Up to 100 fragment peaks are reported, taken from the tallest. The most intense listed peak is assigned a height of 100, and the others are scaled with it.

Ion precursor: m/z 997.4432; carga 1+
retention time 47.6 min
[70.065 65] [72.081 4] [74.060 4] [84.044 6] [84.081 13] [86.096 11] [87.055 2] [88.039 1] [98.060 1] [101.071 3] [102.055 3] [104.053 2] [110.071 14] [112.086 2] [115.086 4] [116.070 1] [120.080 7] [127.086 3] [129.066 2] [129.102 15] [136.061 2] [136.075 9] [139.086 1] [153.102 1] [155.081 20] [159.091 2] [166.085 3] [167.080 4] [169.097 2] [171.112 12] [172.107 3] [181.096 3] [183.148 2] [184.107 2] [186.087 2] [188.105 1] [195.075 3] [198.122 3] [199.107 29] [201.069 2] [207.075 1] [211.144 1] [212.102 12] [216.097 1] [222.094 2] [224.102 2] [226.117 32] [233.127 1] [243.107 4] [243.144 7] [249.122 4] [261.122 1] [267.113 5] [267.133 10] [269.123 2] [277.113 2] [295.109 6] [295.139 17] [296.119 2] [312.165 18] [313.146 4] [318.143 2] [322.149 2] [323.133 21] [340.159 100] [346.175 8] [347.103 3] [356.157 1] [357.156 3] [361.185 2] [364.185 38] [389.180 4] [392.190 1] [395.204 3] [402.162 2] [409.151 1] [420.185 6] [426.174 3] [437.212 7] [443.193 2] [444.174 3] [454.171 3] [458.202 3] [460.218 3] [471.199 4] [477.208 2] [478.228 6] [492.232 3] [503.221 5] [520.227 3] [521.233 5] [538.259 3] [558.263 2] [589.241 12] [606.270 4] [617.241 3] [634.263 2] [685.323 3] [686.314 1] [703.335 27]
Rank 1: MYPGANPTF, 99%
Modifications: none; Elemental formula: C46H64N10O13S; Theoretical neutral mass: 996.4375 Da; Backbone bonds with an ion: 5 of 8; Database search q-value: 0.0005; Taxon: Homo sapiens; Order taken from the database: M1-Y2, P3-A5
Identified fragments: 166.085 -> y1; 267.133 -> y2; 364.185 -> y3; 478.228 -> y4; 703.335 -> y7; 295.109 -> b2; 634.263 -> b6; 249.122 -> y2-H2O; 346.175 -> y3-H2O; 460.218 -> y4-H2O; 685.323 -> y7-H2O; 686.314 -> y7-NH3; 617.241 -> b6-NH3; 267.113 -> a2; 606.270 -> a6; 226.117 -> int PGA; 243.107 -> int GAN; 318.143 -> int YPG; 340.159 -> int PGAN; 389.180 -> int YPGA; 437.212 -> int PGANP; 538.259 -> int PGANPT; 70.065 -> imm P; 74.060 -> imm T; 87.055 -> imm N; 104.053 -> imm M; 120.080 -> imm F; 136.075 -> imm Y

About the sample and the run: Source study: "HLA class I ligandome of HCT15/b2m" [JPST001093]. The specimen is from Homo sapiens. Note that the peptides were measured with no protease digestion. The peptides were measured on Q Exactive.